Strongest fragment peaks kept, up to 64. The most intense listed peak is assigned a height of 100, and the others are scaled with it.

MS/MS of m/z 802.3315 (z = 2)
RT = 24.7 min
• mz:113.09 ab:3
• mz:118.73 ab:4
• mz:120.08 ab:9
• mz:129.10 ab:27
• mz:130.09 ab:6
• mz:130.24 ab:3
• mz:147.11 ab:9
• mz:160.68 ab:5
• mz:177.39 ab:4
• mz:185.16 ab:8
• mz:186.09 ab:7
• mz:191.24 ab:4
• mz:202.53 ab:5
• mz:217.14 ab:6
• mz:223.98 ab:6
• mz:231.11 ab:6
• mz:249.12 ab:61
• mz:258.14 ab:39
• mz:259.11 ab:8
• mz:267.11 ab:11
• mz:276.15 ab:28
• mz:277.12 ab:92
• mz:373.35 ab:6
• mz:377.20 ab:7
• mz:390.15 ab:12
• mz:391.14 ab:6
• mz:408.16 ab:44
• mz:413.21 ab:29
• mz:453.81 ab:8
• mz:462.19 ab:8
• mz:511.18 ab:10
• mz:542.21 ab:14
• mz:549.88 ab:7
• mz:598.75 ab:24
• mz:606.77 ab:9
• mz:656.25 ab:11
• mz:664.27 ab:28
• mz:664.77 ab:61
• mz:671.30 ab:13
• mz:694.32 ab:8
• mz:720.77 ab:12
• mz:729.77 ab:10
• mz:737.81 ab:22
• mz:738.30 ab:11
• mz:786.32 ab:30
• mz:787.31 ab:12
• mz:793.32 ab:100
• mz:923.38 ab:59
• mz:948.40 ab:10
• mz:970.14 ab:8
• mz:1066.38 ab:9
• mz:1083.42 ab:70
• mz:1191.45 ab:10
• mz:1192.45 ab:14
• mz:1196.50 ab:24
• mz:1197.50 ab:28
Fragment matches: 147.11 (y1), 276.15 (y2), 413.21 (y3), 671.30 (y5), 786.32 (y6), 923.38 (y7), 462.19 (y7++), 1083.42 (y8), 542.21 (y8++), 1196.50 (y9), 598.75 (y9++), 664.27 (y10++), 737.81 (y11++), 277.12 (b2), 408.16 (b3), 1191.45 (b9), 664.77 (b10++), 129.10 (y1-H2O), 130.09 (y1-NH3), 258.14 (y2-H2O), 1066.38 (y8-NH3), 259.11 (b2-H2O), 390.15 (b3-H2O), 249.12 (a2), 793.32 (parent-H2O++), 267.11 (EH internal), 511.18 (HDEE internal), 120.08 (F immonium), 1192.45 (b9 iso1), 1197.50 (y9 iso1)
Suggested sequence: EFMLC[Carbamidomethyl]HDEEHEK
ID confidence: very strong, 99%
Chemical formula: C67H98N18O24S2
Monoisotopic mass: 1602.6443 Da
Matched intensity: 83%
Bond coverage: 10 of 11
Taxon: Homo sapiens
Observed mass: 1602.648 Da

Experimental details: Sample source (organism): Homo sapiens. Conditions of this sample: strain: LoVo. The proteins were cleaved with trypsin. The technique used to fragment the peptides was HCD.